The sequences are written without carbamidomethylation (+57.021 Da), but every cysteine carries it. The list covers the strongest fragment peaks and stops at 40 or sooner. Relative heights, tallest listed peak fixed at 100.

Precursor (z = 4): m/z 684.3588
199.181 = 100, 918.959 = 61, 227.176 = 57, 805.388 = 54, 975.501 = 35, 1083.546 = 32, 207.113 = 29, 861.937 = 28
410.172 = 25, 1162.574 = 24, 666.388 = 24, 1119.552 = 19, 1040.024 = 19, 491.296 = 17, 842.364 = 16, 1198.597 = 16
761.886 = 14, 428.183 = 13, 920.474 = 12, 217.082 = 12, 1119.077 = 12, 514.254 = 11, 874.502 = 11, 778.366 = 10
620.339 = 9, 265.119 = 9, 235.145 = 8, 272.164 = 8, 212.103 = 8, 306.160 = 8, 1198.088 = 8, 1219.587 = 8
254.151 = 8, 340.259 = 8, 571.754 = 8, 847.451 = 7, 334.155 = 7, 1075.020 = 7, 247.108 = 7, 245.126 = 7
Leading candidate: LIIASASELNLSFRPCVEQDTSKR
Confidence in the match: secure, 99%
Modifications: only the fixed ones
Matched intensity: 67%
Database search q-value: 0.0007
From protein: Carboxylic ester hydrolase (101737366, A0A8R1WMJ4)
Residues: 273-296
Organism: Bombyx mori
Residues the ladder does not order: S5-A6, F13-R14, P15-D20, T21-R24
Annotated peaks: {"a2": 199.181, "internal-SE": 217.082, "b2": 227.176, "internal-IAS-H2O": 254.151, "internal-IAS": 272.164, "b3": 340.259, "y4": 491.296, "y12++": 761.886, "y13++": 805.388, "y14++": 861.937, "y15++": 918.959, "y16++": 975.501, "y17++": 1040.024, "y18-NH3++": 1075.020, "y18++": 1083.546, "y20++": 1162.574, "y21++": 1198.088, "y21++ iso1": 1198.597, "y10": 1219.587}

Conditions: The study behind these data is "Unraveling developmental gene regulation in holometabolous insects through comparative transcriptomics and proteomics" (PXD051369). The sample comes from Bombyx mori. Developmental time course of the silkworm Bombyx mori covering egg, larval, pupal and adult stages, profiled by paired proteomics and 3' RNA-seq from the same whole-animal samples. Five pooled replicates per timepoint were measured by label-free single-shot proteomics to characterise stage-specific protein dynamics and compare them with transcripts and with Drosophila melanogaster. Experimental condition: material: whole animal; time: pupa, day 3 post-pupation; stage: pupa. The proteins were cleaved with trypsin. Peptides were fragmented with HCD and the spectra were recorded on Orbitrap Exploris 480.